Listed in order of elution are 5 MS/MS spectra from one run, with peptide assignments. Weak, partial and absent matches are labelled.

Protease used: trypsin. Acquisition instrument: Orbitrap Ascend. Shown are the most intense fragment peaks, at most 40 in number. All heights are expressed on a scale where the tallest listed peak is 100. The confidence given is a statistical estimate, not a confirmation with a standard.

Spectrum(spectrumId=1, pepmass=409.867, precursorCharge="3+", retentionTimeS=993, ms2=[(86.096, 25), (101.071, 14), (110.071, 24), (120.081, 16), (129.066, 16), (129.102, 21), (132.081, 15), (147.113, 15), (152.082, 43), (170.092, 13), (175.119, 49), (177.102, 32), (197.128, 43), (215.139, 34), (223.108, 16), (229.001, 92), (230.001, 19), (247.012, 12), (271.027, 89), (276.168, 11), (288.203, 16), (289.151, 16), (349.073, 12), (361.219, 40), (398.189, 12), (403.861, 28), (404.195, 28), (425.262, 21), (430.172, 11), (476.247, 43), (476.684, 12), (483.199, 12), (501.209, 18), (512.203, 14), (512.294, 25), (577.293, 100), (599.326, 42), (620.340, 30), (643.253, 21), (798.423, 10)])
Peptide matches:
1) [Acetyl]-HSYAQSSHIR	75%
Annotated peaks:
- immonium L/I, 86.096
- immonium Q, 101.071
- immonium H, 110.071
- a1, 152.082
- y1, 175.119
- y2, 288.203
- p-H2O(3+), 403.861
- p-NH3(3+), 404.195
- y3, 425.262
- b3, 430.172
- b4-H2O, 483.199
- b4, 501.209
- y4, 512.294
- y5, 599.326
- y7, 798.423

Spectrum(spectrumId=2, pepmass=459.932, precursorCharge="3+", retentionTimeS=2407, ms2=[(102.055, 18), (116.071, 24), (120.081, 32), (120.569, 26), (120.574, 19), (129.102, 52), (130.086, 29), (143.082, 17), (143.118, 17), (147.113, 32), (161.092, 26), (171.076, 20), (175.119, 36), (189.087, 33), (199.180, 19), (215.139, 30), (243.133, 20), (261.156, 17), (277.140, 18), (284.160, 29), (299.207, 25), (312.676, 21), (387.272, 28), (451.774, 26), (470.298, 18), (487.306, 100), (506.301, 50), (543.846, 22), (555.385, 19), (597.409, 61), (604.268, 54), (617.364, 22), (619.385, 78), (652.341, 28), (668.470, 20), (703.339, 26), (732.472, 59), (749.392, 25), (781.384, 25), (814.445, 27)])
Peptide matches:
1) [Delta:H(2)C(2)]-SGREPVEPIVLR	40%
Annotated peaks:
- immonium E, 102.055
- a2, 143.082
- b2, 171.076
- y1, 175.119
- b5(2+), 277.140
- y5(2+), 299.207
- y3, 387.272
- y5, 597.409
- b6, 652.341
- b7, 781.384

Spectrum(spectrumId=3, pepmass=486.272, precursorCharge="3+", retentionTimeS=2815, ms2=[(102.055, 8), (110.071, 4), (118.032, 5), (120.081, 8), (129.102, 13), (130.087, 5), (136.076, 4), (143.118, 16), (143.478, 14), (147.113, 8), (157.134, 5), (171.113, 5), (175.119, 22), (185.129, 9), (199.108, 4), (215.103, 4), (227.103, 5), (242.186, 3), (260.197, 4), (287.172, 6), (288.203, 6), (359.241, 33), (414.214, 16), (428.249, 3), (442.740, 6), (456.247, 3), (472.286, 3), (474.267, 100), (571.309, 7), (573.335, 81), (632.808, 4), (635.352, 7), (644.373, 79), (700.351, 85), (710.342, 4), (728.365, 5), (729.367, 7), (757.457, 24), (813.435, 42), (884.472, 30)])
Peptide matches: unknown

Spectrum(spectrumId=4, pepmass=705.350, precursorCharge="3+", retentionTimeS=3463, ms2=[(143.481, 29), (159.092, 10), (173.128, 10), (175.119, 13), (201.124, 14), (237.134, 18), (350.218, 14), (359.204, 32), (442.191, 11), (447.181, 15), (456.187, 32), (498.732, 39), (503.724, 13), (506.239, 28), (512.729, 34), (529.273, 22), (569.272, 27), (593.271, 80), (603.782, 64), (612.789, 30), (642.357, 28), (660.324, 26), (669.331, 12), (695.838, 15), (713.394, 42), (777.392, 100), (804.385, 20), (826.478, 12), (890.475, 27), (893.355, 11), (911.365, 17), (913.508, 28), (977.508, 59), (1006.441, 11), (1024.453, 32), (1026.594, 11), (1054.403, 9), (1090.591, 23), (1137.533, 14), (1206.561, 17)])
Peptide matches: no confident match

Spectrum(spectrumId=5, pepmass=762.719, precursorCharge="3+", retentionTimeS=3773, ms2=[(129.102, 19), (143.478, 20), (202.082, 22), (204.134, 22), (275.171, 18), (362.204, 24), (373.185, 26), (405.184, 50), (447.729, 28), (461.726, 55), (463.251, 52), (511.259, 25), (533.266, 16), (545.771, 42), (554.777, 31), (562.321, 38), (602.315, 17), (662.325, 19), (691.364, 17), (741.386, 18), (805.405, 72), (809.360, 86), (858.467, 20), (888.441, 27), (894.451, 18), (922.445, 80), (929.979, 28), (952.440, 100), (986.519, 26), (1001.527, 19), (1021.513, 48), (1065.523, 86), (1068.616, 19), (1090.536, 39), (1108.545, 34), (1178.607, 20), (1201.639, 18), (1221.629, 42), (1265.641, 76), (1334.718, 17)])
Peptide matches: none found